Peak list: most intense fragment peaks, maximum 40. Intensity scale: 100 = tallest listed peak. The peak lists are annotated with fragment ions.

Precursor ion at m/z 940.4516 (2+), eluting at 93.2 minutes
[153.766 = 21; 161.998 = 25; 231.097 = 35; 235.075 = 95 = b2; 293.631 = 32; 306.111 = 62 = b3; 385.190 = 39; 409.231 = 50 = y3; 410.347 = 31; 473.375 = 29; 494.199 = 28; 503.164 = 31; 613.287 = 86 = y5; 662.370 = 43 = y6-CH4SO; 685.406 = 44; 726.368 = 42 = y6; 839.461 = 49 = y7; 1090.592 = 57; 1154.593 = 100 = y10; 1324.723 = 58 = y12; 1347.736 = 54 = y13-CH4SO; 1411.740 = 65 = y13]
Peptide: M[Oxidation]SAYSGITDVIIGM[Oxidation]PHR (prob. 99%)
Elemental formula: C80H130N22O26S2 | Theoretical neutral mass: 1878.8968 Da | Precursor mass error: -4.3 ppm | Backbone bonds with an ion: 9 of 16 | Protein: 2-oxoadipate dehydrogenase complex component E1 (DHTKD1, Q96HY7) | Residues: 208-224 | Measured neutral mass: 1878.889 Da

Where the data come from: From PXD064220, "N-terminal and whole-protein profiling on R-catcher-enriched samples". The sample was taken from Homo sapiens. The protease used was trypsin. Note that the data were acquired on Q Exactive with HCD fragmentation.